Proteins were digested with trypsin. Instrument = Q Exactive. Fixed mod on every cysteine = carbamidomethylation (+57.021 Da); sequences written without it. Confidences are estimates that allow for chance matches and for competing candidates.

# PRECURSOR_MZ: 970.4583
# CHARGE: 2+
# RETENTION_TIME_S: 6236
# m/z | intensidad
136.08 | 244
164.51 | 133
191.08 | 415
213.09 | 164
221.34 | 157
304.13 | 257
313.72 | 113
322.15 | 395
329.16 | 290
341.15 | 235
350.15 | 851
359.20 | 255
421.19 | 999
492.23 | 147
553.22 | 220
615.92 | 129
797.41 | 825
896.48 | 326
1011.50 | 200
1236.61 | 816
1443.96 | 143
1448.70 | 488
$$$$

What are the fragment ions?
359.20 [y3 +SPR], 797.41 [y7], 896.48 [y8 +V], 1011.50 [y9 +D], 1236.61 [y11 +PQ], 1448.70 [y13 +PD], 350.15 [b2 +YW], 421.19 [b3 +A], 492.23 [b4 +A], 322.15 [a2], 213.09 [internal-PD], 329.16 [internal-WAA], 341.15 [internal-DPQ], 553.22 [internal-PDPQD], 136.08 [Y immonium]

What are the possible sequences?
YWAAPDPQDVPGFHSPR [high]

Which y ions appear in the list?
y3, y7, y8, y9, y11 and y13.

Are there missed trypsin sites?
No.

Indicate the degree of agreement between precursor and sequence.
Calculated m/z: 970.4579; error: +0.4 ppm.